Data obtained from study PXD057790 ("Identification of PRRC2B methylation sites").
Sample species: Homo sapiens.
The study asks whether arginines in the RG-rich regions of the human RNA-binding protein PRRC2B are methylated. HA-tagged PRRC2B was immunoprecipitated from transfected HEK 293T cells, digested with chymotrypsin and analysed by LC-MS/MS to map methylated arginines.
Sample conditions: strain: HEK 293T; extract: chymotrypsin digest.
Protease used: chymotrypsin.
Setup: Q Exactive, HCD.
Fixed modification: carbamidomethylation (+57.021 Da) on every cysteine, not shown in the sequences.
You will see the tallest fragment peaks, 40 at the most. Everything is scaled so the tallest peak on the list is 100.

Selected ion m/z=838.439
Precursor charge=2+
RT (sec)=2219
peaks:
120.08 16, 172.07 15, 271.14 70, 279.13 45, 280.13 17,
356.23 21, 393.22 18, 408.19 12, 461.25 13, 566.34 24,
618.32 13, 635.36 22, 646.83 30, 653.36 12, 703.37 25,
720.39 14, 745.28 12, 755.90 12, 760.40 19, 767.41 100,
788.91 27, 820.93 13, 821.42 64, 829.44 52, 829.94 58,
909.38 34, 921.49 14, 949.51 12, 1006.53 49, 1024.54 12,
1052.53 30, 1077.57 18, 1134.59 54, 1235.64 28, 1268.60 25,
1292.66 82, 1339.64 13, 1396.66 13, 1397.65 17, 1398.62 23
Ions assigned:
  393.22 y3 +RAF
  635.36 y5 +LE
  821.42 y7 +GE
  949.51 y8 +K
  1006.53 y9 +G
  1077.57 y10 +A
  1134.59 y11 +G
  1235.64 y12 +T
  618.32 y12^2
  1292.66 y13 +G
  646.83 y13^2
  703.37 y14^2 +L
  760.40 y15^2 +N
  788.91 y16^2 +G
  271.14 b3 +VGN
  720.39 b15^2
  755.90 b16^2 +A
  829.44 prec-H2O^2
  829.94 prec-NH3^2
  172.07 internal GN
  120.08 imm. F
Possible sequences:
1. VGNLGTGAGKGELERAF (99%)
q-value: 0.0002 | Protein match: Serine/arginine-rich splicing factor 7 (SRSF7, Q16629) | Organism: Homo sapiens | Observed mass: 1674.863 Da